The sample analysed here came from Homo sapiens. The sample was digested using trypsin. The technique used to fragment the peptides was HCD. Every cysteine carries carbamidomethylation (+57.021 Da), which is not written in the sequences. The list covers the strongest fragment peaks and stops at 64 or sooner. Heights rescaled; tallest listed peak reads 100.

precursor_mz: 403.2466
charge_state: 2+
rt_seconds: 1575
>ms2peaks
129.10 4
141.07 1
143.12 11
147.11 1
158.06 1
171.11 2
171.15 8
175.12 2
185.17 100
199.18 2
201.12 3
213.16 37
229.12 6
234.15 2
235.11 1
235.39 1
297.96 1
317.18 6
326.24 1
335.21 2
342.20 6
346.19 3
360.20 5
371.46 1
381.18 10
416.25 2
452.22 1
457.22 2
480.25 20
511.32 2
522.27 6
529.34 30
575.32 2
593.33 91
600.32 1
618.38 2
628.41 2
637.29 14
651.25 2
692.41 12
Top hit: IVIVM[Oxidation]SK (confident, 98%)
Modifications: oxidation on M5; Chemical formula: C36H68N8O10S; Monoisotopic mass: 804.4779 Da; Mass error: +0.9 ppm; Neutral mass: 804.479 Da; Stretches of unproven order: none
Assigned peaks: 129.10 (y1-18), 147.11 (y1), 185.17 (a2), 213.16 (b2), 234.15 (y2), 317.18 (y3-64), 326.24 (b3), 360.20 (internal-IVM[Oxidation]), 381.18 (y3), 416.25 (y4-64), 480.25 (y4), 529.34 (y5-64), 575.32 (y5-18), 593.33 (y5), 628.41 (y6-64), 692.41 (y6)